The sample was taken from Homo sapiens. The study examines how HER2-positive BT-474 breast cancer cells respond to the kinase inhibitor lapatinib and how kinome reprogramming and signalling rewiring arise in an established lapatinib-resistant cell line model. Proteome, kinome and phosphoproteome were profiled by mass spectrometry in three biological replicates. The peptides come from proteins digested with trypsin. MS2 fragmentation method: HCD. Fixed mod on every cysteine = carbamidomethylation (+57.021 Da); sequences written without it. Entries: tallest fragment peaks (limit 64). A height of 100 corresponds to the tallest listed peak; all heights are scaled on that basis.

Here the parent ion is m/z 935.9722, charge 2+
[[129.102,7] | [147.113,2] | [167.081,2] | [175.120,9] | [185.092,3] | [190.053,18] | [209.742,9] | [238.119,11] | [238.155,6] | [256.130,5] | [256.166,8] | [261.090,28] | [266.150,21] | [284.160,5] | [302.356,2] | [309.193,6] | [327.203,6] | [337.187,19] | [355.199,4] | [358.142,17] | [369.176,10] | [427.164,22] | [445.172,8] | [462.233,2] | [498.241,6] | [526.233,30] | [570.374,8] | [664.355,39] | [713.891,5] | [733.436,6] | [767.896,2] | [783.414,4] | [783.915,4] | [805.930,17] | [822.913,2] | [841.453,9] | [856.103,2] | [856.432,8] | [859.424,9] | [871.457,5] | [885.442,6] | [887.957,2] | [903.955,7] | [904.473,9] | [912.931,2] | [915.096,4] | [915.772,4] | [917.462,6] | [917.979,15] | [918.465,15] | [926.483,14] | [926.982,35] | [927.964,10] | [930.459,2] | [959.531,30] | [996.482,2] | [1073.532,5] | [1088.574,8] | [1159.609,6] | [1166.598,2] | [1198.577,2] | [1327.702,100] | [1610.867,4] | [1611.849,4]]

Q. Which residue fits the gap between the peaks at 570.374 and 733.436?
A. The match is tyrosine (Y): gap 163.062, residue mass 163.063.

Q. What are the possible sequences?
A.
- [Acetyl]-M[Oxidation]APSVPAAEPEYPKGIR (very high, 99%)

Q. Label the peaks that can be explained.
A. y(1) 175.120 | y(5) 570.374 | y(6) 733.436 | y(8) 959.531 | y(9) 1088.574 | y(10) 1159.609 | y(12) 1327.702 | y(12)^2 664.355 | y(13)^2 713.891 | y(15) 1610.867 | y(15)^2 805.930 | y(16)^2 841.453 | b(1) 190.053 | b(2) 261.090 | b(3) 358.142 | b(4) 445.172 | b(4)-18 427.164 | b(5)-18 526.233 | int(PS-18) 167.081 | int(PS) 185.092 | int(APS-18) 238.119 | int(APS) 256.130 | int(PSV-18) 266.150 | int(PSV) 284.160 | int(APSV) 355.199 | int(PAAE) 369.176

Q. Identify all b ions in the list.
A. b1, b2, b3 and b4.

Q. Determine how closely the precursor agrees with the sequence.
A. Theoretical m/z 935.9720; mass error +0.2 ppm.